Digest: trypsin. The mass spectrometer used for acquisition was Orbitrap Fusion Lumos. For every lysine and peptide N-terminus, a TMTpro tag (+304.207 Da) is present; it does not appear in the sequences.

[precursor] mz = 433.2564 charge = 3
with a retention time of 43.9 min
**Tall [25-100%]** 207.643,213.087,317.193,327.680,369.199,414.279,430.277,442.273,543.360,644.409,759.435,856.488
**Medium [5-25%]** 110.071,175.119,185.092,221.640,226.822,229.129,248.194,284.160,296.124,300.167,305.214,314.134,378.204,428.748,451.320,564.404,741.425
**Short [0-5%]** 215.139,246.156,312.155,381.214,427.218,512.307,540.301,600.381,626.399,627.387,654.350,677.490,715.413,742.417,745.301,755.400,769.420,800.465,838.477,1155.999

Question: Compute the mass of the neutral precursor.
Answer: Take the m/z, subtract 1.00728, multiply what remains by 3, and you get 1296.747 Da.

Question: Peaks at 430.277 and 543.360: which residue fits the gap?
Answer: The residue matching the gap of 113.083 is leucine or isoleucine (L/I), residue mass 113.084.

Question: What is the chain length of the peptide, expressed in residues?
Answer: 9 residues.

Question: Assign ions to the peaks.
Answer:
  110.071 Imm-H
  175.119 y1
  185.092 int PD-CO
  213.087 int PD
  215.139 int TL
  221.640 b1²⁺
  229.129 y2-NH3
  246.156 y2
  296.124 int PDT-H2O
  300.167 y3-NH3
  305.214 whole tag
  314.134 int PDT
  317.193 y3
  327.680 b3²⁺
  369.199 b4-H2O²⁺
  378.204 b4²⁺
  414.279 a1
  427.218 int PDTL
  428.748 y8²⁺
  430.277 y4
  442.273 b1
  540.301 int PDTLL
  543.360 y5
  626.399 y6-H2O
  627.387 y6-NH3
  644.409 y6
  654.350 b3
  741.425 y7-H2O
  755.400 b4
  759.435 y7
  838.477 y8-H2O
  856.488 y8

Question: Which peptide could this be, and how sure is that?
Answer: HPDTLLAAR
Estimated probability: 99%

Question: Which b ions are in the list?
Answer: b1, b3 and b4.

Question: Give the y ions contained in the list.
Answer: y1, y2, y3, y4, y5, y6, y7 and y8.

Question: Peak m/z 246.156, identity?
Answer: The ion at m/z 246.156 is y2, corresponding to the last 2 residues (AR), charge 1+.

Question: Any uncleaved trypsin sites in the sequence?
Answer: No site was missed.